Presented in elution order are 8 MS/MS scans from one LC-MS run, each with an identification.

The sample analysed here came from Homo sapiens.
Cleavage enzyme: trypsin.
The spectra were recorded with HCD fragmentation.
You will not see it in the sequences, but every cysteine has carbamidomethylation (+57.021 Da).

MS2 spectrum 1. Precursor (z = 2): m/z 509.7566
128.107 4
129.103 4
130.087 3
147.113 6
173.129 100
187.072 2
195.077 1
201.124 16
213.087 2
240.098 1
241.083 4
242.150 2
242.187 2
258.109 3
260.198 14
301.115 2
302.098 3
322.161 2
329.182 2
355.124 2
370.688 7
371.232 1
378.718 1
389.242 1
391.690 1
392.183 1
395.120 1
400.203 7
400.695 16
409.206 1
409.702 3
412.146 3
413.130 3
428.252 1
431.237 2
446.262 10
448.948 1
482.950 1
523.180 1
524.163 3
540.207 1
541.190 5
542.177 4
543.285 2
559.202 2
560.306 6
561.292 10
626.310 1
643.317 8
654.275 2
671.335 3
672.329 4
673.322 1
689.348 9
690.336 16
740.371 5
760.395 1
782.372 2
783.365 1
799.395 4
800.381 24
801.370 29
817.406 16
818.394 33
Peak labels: 147.113 = y1, 260.198 = y2, 389.242 = y3, 446.262 = y4, 561.292 = y5, 690.336 = y6, 818.394 = y7, 409.702 = y7++, 201.124 = b2, 329.182 = b3, 129.103 = y1-H2O, 130.087 = y1-NH3, 242.187 = y2-H2O, 371.232 = y3-H2O, 428.252 = y4-H2O, 543.285 = y5-H2O, 672.329 = y6-H2O, 800.381 = y7-H2O, 801.370 = y7-NH3, 400.695 = y7-H2O++, 173.129 = a2, 187.072 = internal GE, 240.098 = internal QE-H2O, 242.150 = internal IQ, 258.109 = internal QE, 302.098 = internal EN[+0.9840]G
Leading candidate: SIQEN[+0.9840]GELK 95%

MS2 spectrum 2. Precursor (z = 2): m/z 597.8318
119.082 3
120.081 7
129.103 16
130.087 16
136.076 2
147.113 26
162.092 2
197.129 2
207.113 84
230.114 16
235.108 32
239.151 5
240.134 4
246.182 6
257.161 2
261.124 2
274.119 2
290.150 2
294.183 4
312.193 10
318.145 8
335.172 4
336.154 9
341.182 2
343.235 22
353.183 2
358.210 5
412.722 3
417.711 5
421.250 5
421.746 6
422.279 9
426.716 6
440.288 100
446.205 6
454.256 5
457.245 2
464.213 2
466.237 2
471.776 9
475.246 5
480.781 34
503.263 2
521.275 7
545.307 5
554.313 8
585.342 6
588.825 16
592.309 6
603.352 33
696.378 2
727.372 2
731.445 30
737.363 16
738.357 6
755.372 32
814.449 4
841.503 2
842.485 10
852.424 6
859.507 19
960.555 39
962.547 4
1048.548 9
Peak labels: 147.113 = y1, 246.182 = y2, 343.235 = y3, 440.288 = y4, 603.352 = y5, 731.445 = y6, 859.507 = y7, 960.555 = y8, 480.781 = y8++, 554.313 = y9++, 235.108 = b2, 336.154 = b3, 464.213 = b4, 592.309 = b5, 755.372 = b6, 852.424 = b7, 426.716 = b7++, 475.246 = b8++, 1048.548 = b9, 129.103 = y1-H2O, 130.087 = y1-NH3, 422.279 = y4-H2O, 842.485 = y7-NH3, 421.746 = y7-NH3++, 471.776 = y8-H2O++, 545.307 = y9-H2O++, 318.145 = b3-H2O, 446.205 = b4-H2O, 737.363 = b6-H2O, 417.711 = b7-H2O++, 466.237 = b8-H2O++, 207.113 = a2, 588.825 = parent-H2O++, 197.129 = internal PV, 230.114 = internal TQ, 257.161 = internal QK, 261.124 = internal YP, 294.183 = internal PPV, 358.210 = internal TQK, 457.245 = internal YPPV, 521.275 = internal TQKY, 120.081 = immonium F, 136.076 = immonium Y
Leading candidate: SFTQKYPPVK 99%

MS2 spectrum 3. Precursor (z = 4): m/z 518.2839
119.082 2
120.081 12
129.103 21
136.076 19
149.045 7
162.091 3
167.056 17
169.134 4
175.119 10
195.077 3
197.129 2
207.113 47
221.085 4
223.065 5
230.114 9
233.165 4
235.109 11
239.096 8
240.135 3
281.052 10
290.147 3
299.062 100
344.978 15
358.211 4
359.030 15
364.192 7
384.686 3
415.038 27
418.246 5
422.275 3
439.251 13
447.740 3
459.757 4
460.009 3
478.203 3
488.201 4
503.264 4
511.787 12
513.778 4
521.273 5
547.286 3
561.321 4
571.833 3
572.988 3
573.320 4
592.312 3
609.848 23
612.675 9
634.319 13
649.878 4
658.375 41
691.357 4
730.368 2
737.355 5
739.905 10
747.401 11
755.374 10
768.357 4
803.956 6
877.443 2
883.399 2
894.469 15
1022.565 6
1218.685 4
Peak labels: 175.119 = y1, 290.147 = y2, 418.246 = y3, 547.286 = y4, 634.319 = y5, 747.401 = y6, 894.469 = y7, 447.740 = y7++, 1022.565 = y8, 511.787 = y8++, 561.321 = y9++, 1218.685 = y10, 609.848 = y10++, 658.375 = y11++, 439.251 = y11+++, 739.905 = y12++, 803.956 = y13++, 612.675 = y15+++, 459.757 = y15++++, 235.109 = b2, 592.312 = b5, 755.374 = b6, 730.368 = y6-NH3, 877.443 = y7-NH3, 207.113 = a2, 513.778 = parent-H2O++++, 169.134 = internal PV-CO, 197.129 = internal PV, 230.114 = internal TQ, 358.211 = internal TQK, 422.275 = internal PPVK, 521.273 = internal TQKY, 120.081 = immonium F, 136.076 = immonium Y, 460.009 = y15++++ 13C
Leading candidate: SFTQKYPPVKFLSEKDR 99%

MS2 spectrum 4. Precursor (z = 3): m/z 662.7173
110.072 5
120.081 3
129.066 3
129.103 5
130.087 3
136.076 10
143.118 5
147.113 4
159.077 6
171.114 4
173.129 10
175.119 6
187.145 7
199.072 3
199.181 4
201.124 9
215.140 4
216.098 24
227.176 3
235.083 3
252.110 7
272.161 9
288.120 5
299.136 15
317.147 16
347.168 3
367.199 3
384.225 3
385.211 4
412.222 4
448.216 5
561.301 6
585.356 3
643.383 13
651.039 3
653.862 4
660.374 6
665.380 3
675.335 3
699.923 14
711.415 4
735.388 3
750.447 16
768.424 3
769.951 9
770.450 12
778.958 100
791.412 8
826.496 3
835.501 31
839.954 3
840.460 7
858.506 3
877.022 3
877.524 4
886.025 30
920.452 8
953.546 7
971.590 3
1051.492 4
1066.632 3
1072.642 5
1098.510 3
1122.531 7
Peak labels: 175.119 = y1, 643.383 = y12++, 699.923 = y13++, 750.447 = y14++, 778.958 = y15++, 835.501 = y16++, 886.025 = y17++, 216.098 = b2, 317.147 = b3, 769.951 = y15-H2O++, 770.450 = y15-NH3++, 826.496 = y16-H2O++, 877.022 = y17-H2O++, 199.072 = b2-NH3, 299.136 = b3-H2O, 412.222 = b4-H2O, 129.066 = internal GA, 143.118 = internal IG-CO, 159.077 = internal GT, 171.114 = internal IG, 187.145 = internal TI-CO, 215.140 = internal TI, 272.161 = internal TIG, 877.524 = y17-H2O++ 13C
Leading candidate: TNTIGTLNMLGLAKRVGAR 90%

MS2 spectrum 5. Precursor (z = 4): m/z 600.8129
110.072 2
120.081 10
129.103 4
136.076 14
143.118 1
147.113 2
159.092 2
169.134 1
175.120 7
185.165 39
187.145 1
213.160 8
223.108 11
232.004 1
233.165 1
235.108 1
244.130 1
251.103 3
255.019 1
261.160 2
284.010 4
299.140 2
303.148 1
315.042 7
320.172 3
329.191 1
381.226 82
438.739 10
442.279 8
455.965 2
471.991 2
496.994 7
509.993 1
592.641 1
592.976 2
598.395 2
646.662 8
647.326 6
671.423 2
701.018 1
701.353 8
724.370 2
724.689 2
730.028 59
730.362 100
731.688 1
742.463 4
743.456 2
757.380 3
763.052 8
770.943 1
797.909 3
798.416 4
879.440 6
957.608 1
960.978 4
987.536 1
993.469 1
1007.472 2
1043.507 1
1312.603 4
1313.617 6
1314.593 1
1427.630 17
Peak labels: 175.120 = y1, 442.279 = y4, 381.226 = y6++, 438.739 = y7++, 646.662 = y15+++, 701.018 = y16+++, 730.028 = y17+++, 763.052 = y18+++, 213.160 = b2, 797.909 = y13-NH3++, 879.440 = y14-NH3++, 960.978 = y15-NH3++, 185.165 = a2, 223.108 = internal SY-CO, 233.165 = internal FL-CO, 251.103 = internal SY, 261.160 = internal FL, 320.172 = internal YR, 120.081 = immonium F, 136.076 = immonium Y, 730.362 = y17+++ 13C, 798.416 = y13-NH3++ 13C
Leading candidate: LVSYYYFLRFGDDYRPGLR 90%

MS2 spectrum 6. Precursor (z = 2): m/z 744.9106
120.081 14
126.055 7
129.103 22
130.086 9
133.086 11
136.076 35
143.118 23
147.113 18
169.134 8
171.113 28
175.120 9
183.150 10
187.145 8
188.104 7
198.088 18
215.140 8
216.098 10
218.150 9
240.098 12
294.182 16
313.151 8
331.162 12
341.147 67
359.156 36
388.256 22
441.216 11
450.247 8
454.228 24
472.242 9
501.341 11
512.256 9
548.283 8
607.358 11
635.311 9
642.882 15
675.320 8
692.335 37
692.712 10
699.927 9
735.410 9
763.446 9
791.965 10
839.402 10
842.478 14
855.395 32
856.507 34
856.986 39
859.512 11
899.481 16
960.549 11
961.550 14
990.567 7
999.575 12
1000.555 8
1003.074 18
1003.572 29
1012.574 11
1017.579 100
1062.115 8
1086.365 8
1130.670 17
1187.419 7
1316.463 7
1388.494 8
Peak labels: 147.113 = y1, 218.150 = y2, 388.256 = y4, 501.341 = y5, 859.512 = y8, 960.549 = y9, 1017.579 = y10, 1130.670 = y11, 359.156 = b3, 472.242 = b4, 129.103 = y1-H2O, 130.086 = y1-NH3, 842.478 = y8-NH3, 999.575 = y10-H2O, 1000.555 = y10-NH3, 607.358 = y12-H2O++, 240.098 = b2-H2O, 341.147 = b3-H2O, 454.228 = b4-H2O, 331.162 = a3
Leading candidate: [+42.0106]-TNTIGTLNMLGLAK 99%

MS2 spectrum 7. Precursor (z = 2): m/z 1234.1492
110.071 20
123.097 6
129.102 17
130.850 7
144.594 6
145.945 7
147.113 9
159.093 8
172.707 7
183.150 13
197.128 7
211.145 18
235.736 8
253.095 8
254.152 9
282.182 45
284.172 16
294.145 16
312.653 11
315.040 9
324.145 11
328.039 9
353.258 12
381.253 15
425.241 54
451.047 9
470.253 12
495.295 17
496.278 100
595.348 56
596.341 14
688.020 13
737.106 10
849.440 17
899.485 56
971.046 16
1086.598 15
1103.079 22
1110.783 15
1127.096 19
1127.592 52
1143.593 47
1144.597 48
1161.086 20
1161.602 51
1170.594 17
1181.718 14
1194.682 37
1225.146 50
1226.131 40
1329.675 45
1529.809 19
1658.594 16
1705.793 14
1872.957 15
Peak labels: 147.113 = y1, 284.172 = y2, 470.253 = y3, 1143.593 = y9, 1329.675 = y10, 1872.957 = y16, 1127.096 = y20++, 425.241 = b4, 496.278 = b5, 595.348 = b6, 1161.086 = b21++, 129.102 = y1-H2O, 294.145 = b3-H2O, 849.440 = b9-H2O, 1225.146 = parent-H2O++, 183.150 = internal PL-CO, 211.145 = internal PL, 282.182 = internal PLA, 324.145 = internal WH, 381.253 = internal PLAV, 495.295 = internal PLAVN, 110.071 = immonium H, 159.093 = immonium W, 1144.597 = y9 13C
Leading candidate: [+42.0106]-ATPLAVNSAASLWGPYKDIWHK 90%

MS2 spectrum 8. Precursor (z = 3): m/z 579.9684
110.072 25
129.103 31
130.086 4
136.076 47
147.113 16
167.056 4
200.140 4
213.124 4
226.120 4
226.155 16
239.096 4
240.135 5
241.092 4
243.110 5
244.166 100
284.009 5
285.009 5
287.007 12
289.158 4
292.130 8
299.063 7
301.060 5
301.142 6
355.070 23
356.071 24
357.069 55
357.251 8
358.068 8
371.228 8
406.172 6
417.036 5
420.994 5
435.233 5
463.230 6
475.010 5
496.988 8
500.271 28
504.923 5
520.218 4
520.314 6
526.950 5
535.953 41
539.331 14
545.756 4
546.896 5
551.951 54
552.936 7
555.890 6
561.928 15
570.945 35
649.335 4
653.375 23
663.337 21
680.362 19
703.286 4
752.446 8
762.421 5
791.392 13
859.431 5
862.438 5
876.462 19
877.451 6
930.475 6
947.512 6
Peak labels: 147.113 = y1, 244.166 = y2, 357.251 = y3, 520.314 = y4, 762.421 = y6, 876.462 = y7, 947.512 = y8, 371.228 = b3, 500.271 = b4, 663.337 = b5, 791.392 = b6, 862.438 = b7, 545.756 = b9++, 129.103 = y1-H2O, 130.086 = y1-NH3, 226.155 = y2-H2O, 859.431 = y7-NH3, 930.475 = y8-NH3, 240.135 = b2-H2O, 406.172 = internal NQY, 520.218 = internal NNQY, 136.076 = immonium Y
Leading candidate: KELEYQANNQYIPK 99%